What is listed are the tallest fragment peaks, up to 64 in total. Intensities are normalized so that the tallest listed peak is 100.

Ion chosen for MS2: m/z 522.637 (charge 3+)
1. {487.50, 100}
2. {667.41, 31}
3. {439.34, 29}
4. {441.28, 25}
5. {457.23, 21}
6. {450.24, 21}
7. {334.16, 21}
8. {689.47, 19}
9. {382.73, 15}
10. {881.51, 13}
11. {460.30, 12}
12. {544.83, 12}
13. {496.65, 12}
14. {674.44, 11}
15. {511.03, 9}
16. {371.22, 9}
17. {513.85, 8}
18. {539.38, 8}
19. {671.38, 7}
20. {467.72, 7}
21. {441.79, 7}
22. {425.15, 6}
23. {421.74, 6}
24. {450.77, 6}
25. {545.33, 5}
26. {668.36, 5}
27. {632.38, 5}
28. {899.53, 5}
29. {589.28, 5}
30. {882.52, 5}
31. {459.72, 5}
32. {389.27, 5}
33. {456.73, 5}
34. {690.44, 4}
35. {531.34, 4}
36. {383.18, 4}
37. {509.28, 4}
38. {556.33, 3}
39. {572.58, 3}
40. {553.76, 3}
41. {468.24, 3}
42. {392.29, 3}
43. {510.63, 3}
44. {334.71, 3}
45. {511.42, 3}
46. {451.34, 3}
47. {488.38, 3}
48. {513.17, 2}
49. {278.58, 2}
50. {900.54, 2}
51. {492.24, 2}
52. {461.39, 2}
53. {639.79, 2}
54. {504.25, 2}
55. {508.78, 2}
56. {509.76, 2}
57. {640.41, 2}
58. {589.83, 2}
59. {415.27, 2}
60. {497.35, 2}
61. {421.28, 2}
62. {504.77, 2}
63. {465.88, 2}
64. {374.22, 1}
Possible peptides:
1) [TMTpro]-SFQPLGTAATIR	secure
Monoisotopic mass: 1564.8898 Da
Protein: Putative serine protease (KY5_1493, A0A291Q463)
Protein positions: 261-272
Species: Streptomyces formicae
Peak assignments: {"371.22": "y3-H2O+", "382.73": "b4++", "389.27": "y3+", "392.29": "b1+", "439.34": "b5++", "441.28": "y9-H2O++", "450.24": "y9++", "460.30": "y4+", "461.39": "y4+ isotope", "531.34": "y5+", "539.38": "b2+", "544.83": "b8-H2O++", "632.38": "y6+", "667.41": "b3+", "668.36": "b3+ isotope", "689.47": "y7+", "690.44": "y7+ isotope", "881.51": "y9-H2O+", "882.52": "y9-H2O+ isotope", "899.53": "y9+", "900.54": "y9+ isotope"}

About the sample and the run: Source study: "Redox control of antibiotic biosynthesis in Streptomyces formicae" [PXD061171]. The sample material stems from Streptomyces formicae. Sample conditions: material: whole-cell biomass; medium: SFM agar; time: 5 days growth. enzyme=trypsin. Spectra were acquired by CID fragmentation; the instrument was Orbitrap Eclipse. MS2 resolution: low (0.5 m/z tolerance).